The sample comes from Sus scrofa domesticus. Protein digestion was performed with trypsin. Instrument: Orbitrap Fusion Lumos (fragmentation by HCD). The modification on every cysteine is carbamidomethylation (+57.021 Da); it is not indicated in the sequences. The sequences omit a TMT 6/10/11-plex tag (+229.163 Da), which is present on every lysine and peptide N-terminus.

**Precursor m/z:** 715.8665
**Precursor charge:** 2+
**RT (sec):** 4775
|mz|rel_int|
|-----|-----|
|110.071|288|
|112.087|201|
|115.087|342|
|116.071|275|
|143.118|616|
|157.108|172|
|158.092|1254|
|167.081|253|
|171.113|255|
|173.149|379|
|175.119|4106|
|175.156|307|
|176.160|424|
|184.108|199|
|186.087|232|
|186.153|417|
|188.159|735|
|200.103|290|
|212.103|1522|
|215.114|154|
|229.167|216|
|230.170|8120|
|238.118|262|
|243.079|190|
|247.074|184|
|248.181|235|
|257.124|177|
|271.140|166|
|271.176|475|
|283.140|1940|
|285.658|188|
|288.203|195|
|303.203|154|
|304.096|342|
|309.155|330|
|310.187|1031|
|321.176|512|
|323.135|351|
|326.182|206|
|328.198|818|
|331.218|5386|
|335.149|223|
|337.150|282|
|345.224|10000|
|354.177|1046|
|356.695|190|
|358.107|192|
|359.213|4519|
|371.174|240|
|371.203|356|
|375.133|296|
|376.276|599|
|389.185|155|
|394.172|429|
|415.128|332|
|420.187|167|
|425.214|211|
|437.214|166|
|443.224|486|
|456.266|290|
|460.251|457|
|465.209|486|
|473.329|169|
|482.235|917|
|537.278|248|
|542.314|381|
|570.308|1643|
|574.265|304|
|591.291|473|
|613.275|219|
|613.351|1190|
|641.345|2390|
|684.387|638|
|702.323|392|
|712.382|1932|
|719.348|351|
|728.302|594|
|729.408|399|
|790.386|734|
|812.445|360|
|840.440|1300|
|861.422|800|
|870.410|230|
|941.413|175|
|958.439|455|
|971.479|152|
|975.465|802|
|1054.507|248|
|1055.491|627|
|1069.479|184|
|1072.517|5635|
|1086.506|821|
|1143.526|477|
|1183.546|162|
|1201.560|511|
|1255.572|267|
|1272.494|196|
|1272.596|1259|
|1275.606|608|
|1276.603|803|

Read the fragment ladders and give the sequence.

The precursor m/z of 715.8665 at charge 2+ translates to a neutral mass of 1429.718 Da.

y-ion ladder, read starting at the C-terminus, from H2O plus a proton (19.018):
y1 175.119: +156.101 = R
y2 288.203: +113.084 = L/I
y3 345.224: +57.021 = G
y4 460.251: +115.027 = D
y5 591.291: +131.040 = M
y6 719.348: +128.057 = Q
y7 790.386: +71.038 = A
y8 861.422: +71.036 = A
y9 975.465: +114.043 = N
y10 1072.517: +97.052 = P
Subtracting the last y ion from MH+: 358.21 = E with the terminal +229.16

Here is the b series, read from the N-terminus and starting from a proton (1.007):
b1 359.213: +358.206 = E with the terminal +229.16
b2 456.266: +97.053 = P
b3 570.308: +114.042 = N
b4 641.345: +71.037 = A
b5 712.382: +71.037 = A
b6 840.440: +128.058 = Q
b7 971.479: +131.039 = M
b8 1086.506: +115.027 = D
b9 1143.526: +57.020 = G
Remaining mass between the last b ion and MH+ - H2O: 269.19 = a gap that may be L/I + R (this step gives no order)

This spectrum was matched to EPNAAQMDGLR, which has a computed mass of 1429.719 Da. Caveat: nothing in these steps tells L from I.

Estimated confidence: 0.99
Peak assignments: 175.119 y1, 288.203 y2, 345.224 y3, 460.251 y4, 591.291 y5, 719.348 y6, 790.386 y7, 861.422 y8, 975.465 y9, 1072.517 y10, 359.213 b1, 456.266 b2, 570.308 b3, 641.345 b4, 712.382 b5, 840.440 b6, 971.479 b7, 1086.506 b8, 1143.526 b9, 157.108 y1-H2O, 158.092 y1-NH3, 271.176 y2-NH3, 328.198 y3-NH3, 443.224 y4-NH3, 574.265 y5-NH3, 702.323 y6-NH3, 958.439 y9-NH3, 1054.507 y10-H2O, 1055.491 y10-NH3, 1069.479 b8-NH3, 331.218 a1, 542.314 a3, 613.351 a4, 684.387 a5, 812.445 a6, 143.118 GL-CO internal, 171.113 GL internal, 184.108 PN-CO internal, 186.087 NA internal, 200.103 AQ internal, 212.103 PN internal, 247.074 MD internal, 257.124 NAA internal, 271.140 AAQ internal, 283.140 PNA internal, 304.096 MDG internal, 354.177 PNAA internal, 375.133 QMD internal, 482.235 PNAAQ internal, 613.275 PNAAQM internal, 112.087 R-NH3 immonium, 230.170 tag ion